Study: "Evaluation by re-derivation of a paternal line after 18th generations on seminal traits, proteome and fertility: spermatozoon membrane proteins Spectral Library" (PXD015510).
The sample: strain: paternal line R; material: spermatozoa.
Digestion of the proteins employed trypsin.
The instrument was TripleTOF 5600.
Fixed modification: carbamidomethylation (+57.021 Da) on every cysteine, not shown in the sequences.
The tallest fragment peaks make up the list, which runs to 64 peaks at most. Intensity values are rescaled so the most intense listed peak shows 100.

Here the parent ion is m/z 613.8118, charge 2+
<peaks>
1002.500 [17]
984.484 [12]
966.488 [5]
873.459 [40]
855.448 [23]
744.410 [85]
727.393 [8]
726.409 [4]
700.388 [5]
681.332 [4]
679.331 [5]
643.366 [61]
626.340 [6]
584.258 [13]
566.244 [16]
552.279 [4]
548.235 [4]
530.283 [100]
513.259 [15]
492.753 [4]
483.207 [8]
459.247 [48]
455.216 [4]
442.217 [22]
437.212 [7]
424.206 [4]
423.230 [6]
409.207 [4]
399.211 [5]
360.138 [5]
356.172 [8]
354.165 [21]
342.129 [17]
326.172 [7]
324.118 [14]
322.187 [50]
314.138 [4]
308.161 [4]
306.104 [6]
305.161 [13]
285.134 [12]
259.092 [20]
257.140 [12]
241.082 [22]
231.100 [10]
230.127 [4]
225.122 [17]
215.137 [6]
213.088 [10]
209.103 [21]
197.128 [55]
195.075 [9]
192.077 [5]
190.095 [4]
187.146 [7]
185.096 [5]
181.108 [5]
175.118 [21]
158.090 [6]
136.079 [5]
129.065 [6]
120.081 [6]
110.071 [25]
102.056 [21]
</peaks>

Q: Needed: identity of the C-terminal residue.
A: Arginine, i.e. R.

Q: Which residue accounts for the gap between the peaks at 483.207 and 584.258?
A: The gap amounts to 101.051; the matching residue is threonine (T) at residue mass 101.048.

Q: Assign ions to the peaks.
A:
102.056,immonium E
110.071,immonium H
120.081,immonium F
158.090,y1-NH3
175.118,y1
181.108,AH-CO internal
187.146,TL-CO internal
197.128,a2
209.103,AH internal
213.088,ET-H2O internal
215.137,TL internal
225.122,b2
231.100,ET internal
241.082,EE-H2O internal
257.140,HF-CO internal
259.092,EE internal
285.134,HF internal
305.161,y2-NH3
322.187,y2
326.172,a3
342.129,EET-H2O internal
354.165,b3
356.172,AHF internal
360.138,EET internal
442.217,y3-NH3
455.216,a4
459.247,y3
483.207,b4
492.753,y8-H2O++
513.259,y4-NH3
530.283,y4
566.244,b5-H2O
584.258,b5
626.340,y5-NH3
643.366,y5
679.331,b6-H2O
726.409,y6-H2O
727.393,y6-NH3
744.410,y6
855.448,y7-H2O
873.459,y7
984.484,y8-H2O
1002.500,y8

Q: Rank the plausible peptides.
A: (pyro)-QIEETLAHFR (99%)

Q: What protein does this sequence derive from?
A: hexokinase (HK1, G1SRI8), residues 473 to 482.

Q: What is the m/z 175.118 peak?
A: The peak at m/z 175.118 is y1: the last residue (R), charge 1+.

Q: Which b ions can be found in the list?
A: b2, b3, b4 and b5.

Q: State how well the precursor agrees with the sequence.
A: Referenced to the computed m/z of 613.8118, the error is -0.1 ppm.